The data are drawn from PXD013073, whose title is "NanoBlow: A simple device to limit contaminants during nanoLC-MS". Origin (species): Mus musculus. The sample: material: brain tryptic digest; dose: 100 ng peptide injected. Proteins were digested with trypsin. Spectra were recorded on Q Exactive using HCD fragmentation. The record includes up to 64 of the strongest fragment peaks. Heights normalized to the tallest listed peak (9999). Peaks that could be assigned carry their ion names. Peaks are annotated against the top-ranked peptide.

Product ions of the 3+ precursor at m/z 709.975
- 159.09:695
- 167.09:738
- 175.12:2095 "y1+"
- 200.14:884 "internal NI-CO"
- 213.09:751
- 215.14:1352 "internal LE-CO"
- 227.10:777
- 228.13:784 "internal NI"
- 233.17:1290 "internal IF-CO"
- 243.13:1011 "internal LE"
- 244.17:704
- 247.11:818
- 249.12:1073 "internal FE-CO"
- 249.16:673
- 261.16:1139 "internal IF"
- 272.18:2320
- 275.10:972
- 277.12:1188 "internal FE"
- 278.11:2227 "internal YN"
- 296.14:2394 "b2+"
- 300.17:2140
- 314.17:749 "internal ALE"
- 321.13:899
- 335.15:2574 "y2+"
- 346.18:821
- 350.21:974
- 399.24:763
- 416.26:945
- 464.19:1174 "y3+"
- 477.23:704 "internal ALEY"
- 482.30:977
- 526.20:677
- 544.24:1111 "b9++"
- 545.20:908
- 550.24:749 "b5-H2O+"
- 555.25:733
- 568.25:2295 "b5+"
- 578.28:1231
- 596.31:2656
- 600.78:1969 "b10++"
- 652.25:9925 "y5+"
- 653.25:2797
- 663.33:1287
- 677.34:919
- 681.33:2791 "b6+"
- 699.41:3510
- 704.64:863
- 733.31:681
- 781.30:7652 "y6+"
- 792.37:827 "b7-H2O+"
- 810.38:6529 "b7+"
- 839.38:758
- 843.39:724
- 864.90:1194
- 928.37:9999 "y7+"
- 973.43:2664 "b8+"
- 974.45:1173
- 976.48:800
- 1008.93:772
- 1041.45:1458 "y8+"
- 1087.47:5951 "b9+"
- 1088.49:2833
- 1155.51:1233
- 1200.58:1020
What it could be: {"TH(+57.02)NSALEYNIFEGMEC(+57.02)R": 0.65, "(+57.02)-THNSALEYNIFEGMEC(+57.02)R": 0.05}
The site of the modification is ambiguous.
Measured neutral mass: 2126.903 Da